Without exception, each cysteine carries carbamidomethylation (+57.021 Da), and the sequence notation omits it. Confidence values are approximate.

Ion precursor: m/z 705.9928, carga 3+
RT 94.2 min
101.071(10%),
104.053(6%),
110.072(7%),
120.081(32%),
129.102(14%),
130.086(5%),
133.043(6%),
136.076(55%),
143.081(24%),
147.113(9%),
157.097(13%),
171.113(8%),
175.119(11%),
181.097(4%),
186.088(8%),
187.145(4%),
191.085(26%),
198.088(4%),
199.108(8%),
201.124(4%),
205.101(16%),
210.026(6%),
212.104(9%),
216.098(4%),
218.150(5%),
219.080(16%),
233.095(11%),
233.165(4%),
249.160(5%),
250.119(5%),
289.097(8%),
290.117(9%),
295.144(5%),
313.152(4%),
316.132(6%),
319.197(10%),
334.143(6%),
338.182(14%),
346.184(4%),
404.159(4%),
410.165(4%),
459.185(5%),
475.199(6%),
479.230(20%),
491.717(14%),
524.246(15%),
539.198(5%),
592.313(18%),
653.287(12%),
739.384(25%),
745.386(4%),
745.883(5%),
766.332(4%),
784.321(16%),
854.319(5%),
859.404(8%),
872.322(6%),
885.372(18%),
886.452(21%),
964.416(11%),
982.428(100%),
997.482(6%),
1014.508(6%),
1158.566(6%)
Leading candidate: SMANAGPNTNGSQFFLCTAK
Reliability: 0.50
Close rivals: SMANAGPNTNGSQFFICTAK, 0.50
Mass alone cannot separate the I and L versions.
Neutral mass: 2114.957 Da
Ion assignments, taking the likeliest candidate: immonium Q (101.07); immonium M (104.05); immonium F (120.08); y1-H2O (129.10); y1-NH3 (130.09); immonium C(cam) (133.04); y1 (147.11); a2 (191.09); y2-NH3 (201.12); y2 (218.15); b2 (219.08); b3 (290.12); internal PNT (313.15); y3 (319.20); b4 (404.16); b5 (475.20); y4 (479.23); y5 (592.31); y6 (739.38); y7 (886.45); y8-NH3 (997.48); y8 (1014.51); y10 (1158.57)

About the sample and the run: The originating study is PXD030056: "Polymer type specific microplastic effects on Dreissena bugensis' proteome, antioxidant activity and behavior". Source organism: Dreissena rostriformis bugensis. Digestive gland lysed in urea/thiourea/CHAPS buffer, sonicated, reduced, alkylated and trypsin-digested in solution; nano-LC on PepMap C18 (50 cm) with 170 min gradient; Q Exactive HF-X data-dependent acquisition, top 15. Proteolysis was carried out with trypsin. Source instrument: Q Exactive HF-X.